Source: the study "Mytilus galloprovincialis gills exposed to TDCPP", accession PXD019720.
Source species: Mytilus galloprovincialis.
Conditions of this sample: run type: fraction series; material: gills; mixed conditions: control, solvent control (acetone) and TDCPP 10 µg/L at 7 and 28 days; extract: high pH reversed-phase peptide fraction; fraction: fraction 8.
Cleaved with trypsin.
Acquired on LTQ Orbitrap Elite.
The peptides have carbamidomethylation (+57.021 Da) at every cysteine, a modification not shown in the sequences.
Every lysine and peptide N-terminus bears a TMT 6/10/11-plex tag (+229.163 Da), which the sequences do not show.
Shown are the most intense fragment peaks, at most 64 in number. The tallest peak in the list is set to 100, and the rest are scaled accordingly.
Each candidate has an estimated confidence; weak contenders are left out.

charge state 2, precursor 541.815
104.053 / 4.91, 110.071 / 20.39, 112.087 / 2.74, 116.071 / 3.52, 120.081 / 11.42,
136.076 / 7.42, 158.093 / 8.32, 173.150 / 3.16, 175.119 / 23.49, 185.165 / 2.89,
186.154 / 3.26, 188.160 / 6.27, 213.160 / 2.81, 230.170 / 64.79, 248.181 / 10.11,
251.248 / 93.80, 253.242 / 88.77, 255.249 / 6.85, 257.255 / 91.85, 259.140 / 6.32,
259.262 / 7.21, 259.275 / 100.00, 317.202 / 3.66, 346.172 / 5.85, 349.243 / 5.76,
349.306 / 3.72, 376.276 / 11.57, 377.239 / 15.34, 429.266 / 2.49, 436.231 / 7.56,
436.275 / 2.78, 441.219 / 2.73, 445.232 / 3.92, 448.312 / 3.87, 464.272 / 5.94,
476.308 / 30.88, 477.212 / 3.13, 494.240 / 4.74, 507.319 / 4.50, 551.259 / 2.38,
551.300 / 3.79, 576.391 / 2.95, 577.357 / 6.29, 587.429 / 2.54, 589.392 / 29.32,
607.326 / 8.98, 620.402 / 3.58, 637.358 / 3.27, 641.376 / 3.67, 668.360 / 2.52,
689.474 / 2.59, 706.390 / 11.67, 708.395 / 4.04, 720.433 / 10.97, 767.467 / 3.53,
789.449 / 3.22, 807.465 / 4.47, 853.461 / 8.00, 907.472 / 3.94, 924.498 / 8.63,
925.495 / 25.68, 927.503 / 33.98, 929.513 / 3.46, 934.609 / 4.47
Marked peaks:
| m/z | ion |
|---|---|
| 104.053 | Imm-M |
| 112.087 | Imm-R-NH3 |
| 120.081 | Imm-F |
| 158.093 | y1-NH3 |
| 175.119 | y1 |
| 230.170 | cleaved tag |
| 259.140 | y2-NH3 |
| 346.172 | y3-NH3 |
| 349.243 | a1 |
| 377.239 | b1 |
| 448.312 | a2 |
| 476.308 | b2 |
| 477.212 | y4-NH3 |
| 494.240 | y4 |
| 589.392 | b3 |
| 607.326 | y5 |
| 706.390 | y6 |
| 720.433 | b4 |
| 789.449 | b5-H2O |
| 807.465 | b5 |
Peptide call: FVIMSTR
Reliability: 99%
Elemental formula: C46[13C]4H84N11[15N]O12S; Monoisotopic mass: 1081.6157 Da; Share of listed intensity explained: 29%; Bonds covered: 6 of 6; From protein: Ciliary microtubule inner protein 2C (MGAL_10B076447, A0A8B6CXZ8); Order not fixed by the main ion series: none